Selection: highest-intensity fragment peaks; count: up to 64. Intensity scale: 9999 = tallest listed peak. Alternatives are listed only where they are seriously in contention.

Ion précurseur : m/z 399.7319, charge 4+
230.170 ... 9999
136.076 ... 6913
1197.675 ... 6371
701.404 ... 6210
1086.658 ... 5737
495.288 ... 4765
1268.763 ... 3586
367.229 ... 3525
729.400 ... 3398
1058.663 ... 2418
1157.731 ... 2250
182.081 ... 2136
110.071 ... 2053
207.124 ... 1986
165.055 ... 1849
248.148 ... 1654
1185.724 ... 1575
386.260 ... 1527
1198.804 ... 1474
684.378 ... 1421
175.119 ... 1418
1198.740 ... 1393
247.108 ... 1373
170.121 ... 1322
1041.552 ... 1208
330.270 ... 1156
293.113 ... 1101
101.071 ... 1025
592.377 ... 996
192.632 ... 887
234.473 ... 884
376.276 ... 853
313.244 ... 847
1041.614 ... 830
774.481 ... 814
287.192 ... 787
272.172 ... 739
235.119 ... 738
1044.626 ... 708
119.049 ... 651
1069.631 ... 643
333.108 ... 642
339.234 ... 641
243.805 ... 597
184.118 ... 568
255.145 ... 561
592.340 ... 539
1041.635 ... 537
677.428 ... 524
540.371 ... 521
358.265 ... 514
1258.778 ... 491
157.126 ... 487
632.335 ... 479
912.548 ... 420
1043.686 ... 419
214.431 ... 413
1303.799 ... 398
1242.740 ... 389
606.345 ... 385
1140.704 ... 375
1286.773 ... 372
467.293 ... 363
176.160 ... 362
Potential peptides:
1) (+229.16)-HQPHK(+229.16)VTQY, probability 99%
Elemental formula: C67[13C]8H116N18[15N]2O18; Theoretical neutral mass: 1594.8986 Da; Precursor error: -0.0 ppm; Share of listed intensity explained: 63%; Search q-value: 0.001; Measured neutral mass: 1594.898 Da; Termini: one end was not made by the enzyme
Ions assigned:
imm. Q: 101.071
imm. H: 110.071
imm. Y: 136.076
y1: 182.081
b1(2+): 184.118
cleaved tag: 230.170
b4(3+): 243.805
b2(2+): 248.148
y2-NH3: 293.113
a1: 339.234
b1: 367.229
a2: 467.293
b2: 495.288
b3: 592.340
PHK(+229.16) internal: 592.377
y8-H2O(2+): 606.345
a4: 701.404
b4: 729.400
a5: 1058.663
b5-NH3: 1069.631
b5: 1086.658
a6: 1157.731
b6: 1185.724
a7: 1258.778
b7-H2O: 1268.763
b7: 1286.773

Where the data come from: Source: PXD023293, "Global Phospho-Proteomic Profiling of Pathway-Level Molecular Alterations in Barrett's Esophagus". Taxon: Homo sapiens. Recorded for this sample: material: esophageal biopsy; multiplexed: Barrett's esophagus, paired adjacent normal and non-Barrett's control biopsies. The sample was digested using trypsin. The instrument was Q Exactive HF-X. Fragment peaks have been charge-reduced to 1+ wherever their charge could be determined.